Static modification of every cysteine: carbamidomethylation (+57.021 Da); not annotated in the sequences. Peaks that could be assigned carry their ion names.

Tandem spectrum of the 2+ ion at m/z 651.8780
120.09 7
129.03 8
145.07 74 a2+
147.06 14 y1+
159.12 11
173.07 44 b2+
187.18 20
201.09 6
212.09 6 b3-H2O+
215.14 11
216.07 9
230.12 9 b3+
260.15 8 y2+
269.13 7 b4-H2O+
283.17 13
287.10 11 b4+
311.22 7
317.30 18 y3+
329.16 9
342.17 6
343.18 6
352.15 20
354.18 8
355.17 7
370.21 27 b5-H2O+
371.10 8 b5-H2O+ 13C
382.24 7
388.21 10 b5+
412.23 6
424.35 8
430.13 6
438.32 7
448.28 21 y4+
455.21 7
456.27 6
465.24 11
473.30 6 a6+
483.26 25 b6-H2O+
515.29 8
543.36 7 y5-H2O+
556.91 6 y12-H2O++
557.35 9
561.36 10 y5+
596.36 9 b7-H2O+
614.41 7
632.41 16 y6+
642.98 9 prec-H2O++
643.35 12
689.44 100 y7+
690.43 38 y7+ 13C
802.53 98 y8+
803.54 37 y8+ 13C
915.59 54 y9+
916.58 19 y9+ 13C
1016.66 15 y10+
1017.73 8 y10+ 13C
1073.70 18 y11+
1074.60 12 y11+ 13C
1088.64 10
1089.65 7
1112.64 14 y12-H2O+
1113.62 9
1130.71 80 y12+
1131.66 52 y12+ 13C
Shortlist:
1. TAGGTILGALMGLK (0.99)
Mods: none | Chemical formula: C57H103N15O17S | Monoisotopic mass: 1301.7377 Da | Explained intensity: 77% | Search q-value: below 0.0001 | Protein match: Uncharacterized protein (Nmar_1164, A9A5Q5) | Location: 95-108 | Protein's organism: Nitrosopumilus maritimus | Neutral mass: 1301.741 Da | Stretches of unproven order: T1-A2

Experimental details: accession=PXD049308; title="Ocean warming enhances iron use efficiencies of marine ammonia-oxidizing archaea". The biological material was derived from Nitrosopumilus maritimus SCM1. Experimental condition: strain: SCM1; material: whole cells; medium: trace metal clean medium with 1 mM ammonia. Digestion was done with trypsin. Run on Orbitrap Fusion. MS2 resolution: low (0.5 m/z tolerance).